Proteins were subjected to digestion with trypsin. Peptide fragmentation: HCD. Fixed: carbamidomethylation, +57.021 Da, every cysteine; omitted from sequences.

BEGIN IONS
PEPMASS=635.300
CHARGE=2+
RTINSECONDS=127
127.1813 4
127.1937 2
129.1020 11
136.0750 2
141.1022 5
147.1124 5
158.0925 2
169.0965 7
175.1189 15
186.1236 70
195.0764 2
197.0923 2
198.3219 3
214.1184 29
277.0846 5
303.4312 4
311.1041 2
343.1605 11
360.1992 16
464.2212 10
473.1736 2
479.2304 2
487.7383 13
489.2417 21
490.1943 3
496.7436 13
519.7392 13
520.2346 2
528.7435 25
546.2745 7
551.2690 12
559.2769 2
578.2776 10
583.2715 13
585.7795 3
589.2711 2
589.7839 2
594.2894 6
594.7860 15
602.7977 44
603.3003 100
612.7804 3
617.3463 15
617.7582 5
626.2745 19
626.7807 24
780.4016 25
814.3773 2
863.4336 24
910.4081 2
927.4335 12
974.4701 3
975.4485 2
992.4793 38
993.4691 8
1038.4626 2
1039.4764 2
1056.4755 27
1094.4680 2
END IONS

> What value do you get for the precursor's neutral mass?
1268.585 Da. Working: subtract the proton mass 1.00728 from the m/z, then multiply by 2.

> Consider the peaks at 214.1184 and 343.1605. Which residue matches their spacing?
The residue mass of glutamate (E) is 129.0426, which matches the gap of 129.0421.

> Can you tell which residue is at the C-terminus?
Arginine (R).

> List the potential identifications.
NVEM[+15.9949]YKEGQR, secure, 99%

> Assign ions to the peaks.
603.30 [prec-CH4SO++], 186.12 [a2+], 992.48 [y8-CH4SO+], 214.12 [b2+], 1056.48 [y8+], 528.74 [y8++], 780.40 [y6+], 626.78 [prec-NH3++], 863.43 [y7-CH4SO+], 489.24 [y4+], 360.20 [y3+], 175.12 [y1+], 519.74 [y8-H2O++], 496.74 [y8-CH4SO++], 927.43 [y7+], 343.16 [b3+], 578.28 [y9++], 464.22 [y7++], 546.27 [y9-CH4SO++], 277.08 [EM[+15.9949] internal], 490.19 [b4+], 520.23 [y8-NH3++], 136.08 [Y immonium], 197.09 [b2-NH3+], 1038.46 [y8-H2O+], 910.41 [b7+], 311.10 [M[+15.9949]Y internal], 473.17 [b4-NH3+], 158.09 [y1-NH3+]

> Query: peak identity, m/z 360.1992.
m/z 360.1992 is y3+: the last 3 residues (GQR), charge 1+.

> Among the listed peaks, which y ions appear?
y1, y3, y4, y6, y7, y8 and y9.

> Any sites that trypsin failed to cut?
missed=1; after K6.

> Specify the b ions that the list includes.
b2, b3, b4 and b7.